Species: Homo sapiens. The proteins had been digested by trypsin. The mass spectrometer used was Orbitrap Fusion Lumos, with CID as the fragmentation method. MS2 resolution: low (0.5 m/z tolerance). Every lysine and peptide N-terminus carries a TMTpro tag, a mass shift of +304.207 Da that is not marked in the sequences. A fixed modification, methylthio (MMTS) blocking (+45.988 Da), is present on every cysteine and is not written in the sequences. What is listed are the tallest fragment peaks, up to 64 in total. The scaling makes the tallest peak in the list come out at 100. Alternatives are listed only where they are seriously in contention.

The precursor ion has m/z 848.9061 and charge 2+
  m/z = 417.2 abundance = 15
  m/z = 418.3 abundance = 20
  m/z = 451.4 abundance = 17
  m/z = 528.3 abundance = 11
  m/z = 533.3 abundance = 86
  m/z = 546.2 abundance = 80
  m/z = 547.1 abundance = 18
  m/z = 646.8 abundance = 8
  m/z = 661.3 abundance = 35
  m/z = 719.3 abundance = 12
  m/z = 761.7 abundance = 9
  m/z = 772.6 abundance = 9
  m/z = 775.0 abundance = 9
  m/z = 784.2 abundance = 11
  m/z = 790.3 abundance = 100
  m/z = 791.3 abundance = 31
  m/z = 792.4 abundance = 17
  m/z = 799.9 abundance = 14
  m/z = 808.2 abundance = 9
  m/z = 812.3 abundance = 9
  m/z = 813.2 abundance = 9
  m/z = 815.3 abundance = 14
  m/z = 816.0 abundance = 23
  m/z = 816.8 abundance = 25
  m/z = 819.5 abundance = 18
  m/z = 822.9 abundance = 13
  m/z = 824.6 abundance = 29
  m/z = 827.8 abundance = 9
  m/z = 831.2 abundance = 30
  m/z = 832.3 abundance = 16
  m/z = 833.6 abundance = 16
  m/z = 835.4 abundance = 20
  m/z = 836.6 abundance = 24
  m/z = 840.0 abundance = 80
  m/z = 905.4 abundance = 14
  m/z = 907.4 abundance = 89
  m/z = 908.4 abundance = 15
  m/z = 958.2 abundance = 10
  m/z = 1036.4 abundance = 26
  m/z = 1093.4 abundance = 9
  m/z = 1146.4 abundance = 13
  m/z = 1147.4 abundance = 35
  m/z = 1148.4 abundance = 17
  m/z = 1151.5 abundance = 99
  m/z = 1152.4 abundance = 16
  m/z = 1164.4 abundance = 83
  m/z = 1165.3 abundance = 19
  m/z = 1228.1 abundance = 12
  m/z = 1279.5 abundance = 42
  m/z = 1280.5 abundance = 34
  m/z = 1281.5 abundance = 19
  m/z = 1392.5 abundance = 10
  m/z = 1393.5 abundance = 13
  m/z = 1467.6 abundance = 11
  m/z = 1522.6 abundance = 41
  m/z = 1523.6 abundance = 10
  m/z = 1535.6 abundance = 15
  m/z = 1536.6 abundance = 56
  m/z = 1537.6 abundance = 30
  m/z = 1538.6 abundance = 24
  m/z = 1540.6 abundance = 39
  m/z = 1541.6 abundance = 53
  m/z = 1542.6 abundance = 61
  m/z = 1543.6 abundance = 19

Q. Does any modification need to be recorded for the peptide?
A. No, none to report.

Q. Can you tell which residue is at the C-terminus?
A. The residue is arginine (R).

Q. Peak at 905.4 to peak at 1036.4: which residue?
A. The peaks are 131.0 apart, matching methionine (M) with residue mass 131.0.

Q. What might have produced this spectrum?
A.
1. LDQMDEDELER | confident

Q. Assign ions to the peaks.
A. 790.3 (y6), 1151.5 (b7), 907.4 (b5), 533.3 (b2), 1164.4 (y9), 840.0 (precursor-H2O(2+)), 546.2 (y4), 1279.5 (y10), 1522.6 (b10), 1147.4 (y9-NH3), 661.3 (b3 or y5), 791.3 (y6 isotope), 1036.4 (y8), 418.3 (b1), 1165.3 (y9 isotope), 547.1 (y4 isotope), 792.4 (b4), 1148.4 (y9-NH3 isotope), 1152.4 (b7 isotope), 908.4 (b5 isotope), 417.2 (y3), 905.4 (y7), 1146.4 (y9-H2O), 1393.5 (b9), 528.3 (y4-H2O), 1523.6 (b10 isotope)